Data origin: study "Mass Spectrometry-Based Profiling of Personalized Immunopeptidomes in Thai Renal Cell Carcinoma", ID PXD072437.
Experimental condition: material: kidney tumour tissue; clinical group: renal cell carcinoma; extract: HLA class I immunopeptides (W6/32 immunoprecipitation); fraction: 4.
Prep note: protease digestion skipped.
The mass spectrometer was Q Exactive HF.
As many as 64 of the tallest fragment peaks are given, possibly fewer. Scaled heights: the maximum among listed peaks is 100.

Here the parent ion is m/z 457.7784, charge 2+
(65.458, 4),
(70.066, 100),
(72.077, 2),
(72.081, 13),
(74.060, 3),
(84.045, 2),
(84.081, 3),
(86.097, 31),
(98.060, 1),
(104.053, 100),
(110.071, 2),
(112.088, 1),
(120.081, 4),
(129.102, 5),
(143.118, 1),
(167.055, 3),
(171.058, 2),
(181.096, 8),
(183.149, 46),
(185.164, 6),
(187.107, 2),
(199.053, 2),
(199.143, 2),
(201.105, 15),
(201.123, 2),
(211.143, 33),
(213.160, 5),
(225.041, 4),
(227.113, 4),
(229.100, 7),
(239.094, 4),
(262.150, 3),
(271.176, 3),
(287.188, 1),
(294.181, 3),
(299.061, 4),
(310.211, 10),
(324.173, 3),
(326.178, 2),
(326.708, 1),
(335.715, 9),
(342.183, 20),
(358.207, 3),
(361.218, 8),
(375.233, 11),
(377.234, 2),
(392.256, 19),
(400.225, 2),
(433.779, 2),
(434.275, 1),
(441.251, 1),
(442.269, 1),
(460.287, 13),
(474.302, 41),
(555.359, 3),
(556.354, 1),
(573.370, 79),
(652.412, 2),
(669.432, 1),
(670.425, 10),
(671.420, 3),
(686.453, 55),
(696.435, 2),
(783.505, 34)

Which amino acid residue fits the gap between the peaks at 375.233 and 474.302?
Subtraction gives 99.069, which matches the residue mass of valine (V) (99.068).

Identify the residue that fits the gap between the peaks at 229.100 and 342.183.
The gap is 113.083, which matches leucine or isoleucine (L/I), residue mass 113.084.

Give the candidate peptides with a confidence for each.
MPLVVSRI
Estimated confidence: secure, 98%

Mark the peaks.
m/z 70.066: imm(P)
m/z 72.081: imm(V)
m/z 86.097: imm(L/I)
m/z 104.053: imm(M)
m/z 112.088: imm(R-NH3)
m/z 183.149: internal PL-CO
m/z 185.164: internal LV-CO
m/z 187.107: internal VS
m/z 199.143: internal VV
m/z 201.105: a2
m/z 211.143: internal PL
m/z 213.160: internal LV
m/z 229.100: b2
m/z 271.176: y2-NH3
m/z 287.188: y5 2+
m/z 310.211: internal PLV
m/z 324.173: b3-H2O
m/z 342.183: b3
m/z 358.207: y3-NH3
m/z 375.233: y3
m/z 392.256: y7 2+
m/z 441.251: b4
m/z 474.302: y4
m/z 555.359: y5-H2O
m/z 573.370: y5
m/z 652.412: internal PLVVSR
m/z 669.432: y6-NH3
m/z 686.453: y6
m/z 783.505: y7

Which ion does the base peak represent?
The ion observed at m/z 70.066 is imm(P). It represents the immonium ion of proline.

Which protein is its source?
Tyrosine-protein phosphatase non-receptor type 3 (PTPN3, P26045), residues 533 to 540.

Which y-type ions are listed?
y3, y4, y5, y6 and y7.

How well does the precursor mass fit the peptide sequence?
Against the calculated m/z of 457.7782, the error is +0.4 ppm.